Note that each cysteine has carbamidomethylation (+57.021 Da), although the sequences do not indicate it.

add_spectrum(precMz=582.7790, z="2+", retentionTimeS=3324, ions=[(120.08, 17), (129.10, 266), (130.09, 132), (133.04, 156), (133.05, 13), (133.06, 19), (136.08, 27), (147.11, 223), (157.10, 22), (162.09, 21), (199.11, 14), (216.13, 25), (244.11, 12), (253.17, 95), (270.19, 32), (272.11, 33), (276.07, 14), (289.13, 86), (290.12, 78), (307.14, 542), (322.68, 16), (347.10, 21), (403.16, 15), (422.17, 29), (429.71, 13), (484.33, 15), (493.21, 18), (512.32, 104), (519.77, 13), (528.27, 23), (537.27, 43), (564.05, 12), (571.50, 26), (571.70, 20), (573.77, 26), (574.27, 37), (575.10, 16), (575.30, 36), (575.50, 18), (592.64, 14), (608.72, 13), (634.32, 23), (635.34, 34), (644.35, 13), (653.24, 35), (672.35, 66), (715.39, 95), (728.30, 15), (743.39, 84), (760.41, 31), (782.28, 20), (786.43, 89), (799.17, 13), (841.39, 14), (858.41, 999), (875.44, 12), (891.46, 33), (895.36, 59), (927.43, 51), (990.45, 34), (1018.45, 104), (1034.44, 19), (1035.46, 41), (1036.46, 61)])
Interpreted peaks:
147.11 → y1
307.14 → y2
422.17 → y3
493.21 → y4
653.24 → y5
782.28 → y6
895.36 → y7
270.19 → b2
512.32 → b4
672.35 → b5
743.39 → b6
858.41 → b7
429.71 → b7++
1018.45 → b8
129.10 → y1-H2O
130.09 → y1-NH3
289.13 → y2-H2O
290.12 → y2-NH3
1034.44 → y8-NH3
253.17 → b2-NH3
841.39 → b7-NH3
484.33 → a4
644.35 → a5
715.39 → a6
990.45 → a8
573.77 → precursor-H2O++
574.27 → precursor-NH3++
276.07 → int(DC)
347.10 → int(CAD)
403.16 → int(LEC)
133.04 → imm C(cam)
Rank 1: LRLECADCK (0.99)
Molecular formula: C46H81N15O16S2
Monoisotopic mass: 1163.5427 Da
Backbone bonds with an ion: 7 of 8
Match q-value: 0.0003
Source protein: 60S ribosomal protein L44 (LOC113497181, A0A7E5VVU2)
Location: 68-76
Species: Trichoplusia ni
Neutral mass: 1163.543 Da
Termini: one end was not made by the enzyme

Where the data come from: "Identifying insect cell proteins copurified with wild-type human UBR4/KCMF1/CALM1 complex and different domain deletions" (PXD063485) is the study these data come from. The sample was taken from Trichoplusia ni. Sample details: strain: High Five cells; material: purified recombinant human UBR4/KCMF1/CALM1 complex with copurified insect proteins; extract: HisTrap affinity and size-exclusion purification. The proteins had been digested by trypsin. Tandem mass spectra were obtained on Orbitrap Exploris 480 by means of HCD fragmentation.